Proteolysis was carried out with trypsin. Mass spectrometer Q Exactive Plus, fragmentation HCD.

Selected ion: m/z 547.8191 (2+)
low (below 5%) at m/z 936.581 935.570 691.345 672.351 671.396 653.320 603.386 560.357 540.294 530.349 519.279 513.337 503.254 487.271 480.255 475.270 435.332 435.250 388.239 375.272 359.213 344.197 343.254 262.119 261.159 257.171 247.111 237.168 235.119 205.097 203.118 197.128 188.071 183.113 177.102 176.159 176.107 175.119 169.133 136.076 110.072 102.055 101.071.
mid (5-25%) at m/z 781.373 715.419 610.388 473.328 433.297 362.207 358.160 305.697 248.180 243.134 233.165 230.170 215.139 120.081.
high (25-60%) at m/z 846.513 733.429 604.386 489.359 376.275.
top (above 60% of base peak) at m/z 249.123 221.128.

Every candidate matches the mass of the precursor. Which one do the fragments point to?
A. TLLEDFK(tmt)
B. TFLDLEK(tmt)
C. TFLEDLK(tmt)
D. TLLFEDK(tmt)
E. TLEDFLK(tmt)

TFLEDLK(tmt), candidate C. b and y ions with a match: 2 for A, 5 for B, 7 for C, 2 for D and 3 for E.

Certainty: good, 95%
Peaks accounted for:
y(1) 376.28
y(2) 489.36
y(3) 604.39
y(4) 733.43
y(5) 846.51
b(2) 249.12
b(3) 362.21
y(4)-H2O 715.42
b(3)-H2O 344.20
a(2) 221.13
int(LE-CO) 215.14
int(FL-CO) 233.17
int(LE) 243.13
int(FL) 261.16
int(LED) 358.16
immonium E 102.06
immonium F 120.08
cleaved tag 230.17